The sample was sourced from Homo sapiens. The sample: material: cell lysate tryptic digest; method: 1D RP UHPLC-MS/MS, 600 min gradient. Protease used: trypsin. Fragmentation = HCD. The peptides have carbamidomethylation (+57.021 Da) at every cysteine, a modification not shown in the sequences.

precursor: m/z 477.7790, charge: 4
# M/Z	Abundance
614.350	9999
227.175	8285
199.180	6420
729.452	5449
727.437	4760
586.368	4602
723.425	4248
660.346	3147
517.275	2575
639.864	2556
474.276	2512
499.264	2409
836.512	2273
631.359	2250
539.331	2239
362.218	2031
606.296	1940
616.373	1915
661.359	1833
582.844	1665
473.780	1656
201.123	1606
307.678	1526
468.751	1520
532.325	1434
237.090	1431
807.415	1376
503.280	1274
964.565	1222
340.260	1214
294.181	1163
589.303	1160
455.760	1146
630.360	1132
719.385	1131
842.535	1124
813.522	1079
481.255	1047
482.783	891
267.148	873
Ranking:
1. KWTTLNSLQLHGLQLR (prob. 0.99)
Share of listed intensity explained: 33%
Bonds covered: 8 of 15
Source protein: RNA cytosine C(5)-methyltransferase NSUN2 (NSUN2, Q08J23)
Stretches of unproven order: K1-T4, G12-R16
Peak identities:
586.368  y5
723.425  y6
362.218  y6(2+)
836.512  y7
964.565  y8
482.783  y8(2+)
539.331  y9(2+)
582.844  y10(2+)
639.864  y11(2+)
517.275  b4
630.360  b5
474.276  y8-17(2+)
631.359  y11-17(2+)
499.264  b4-18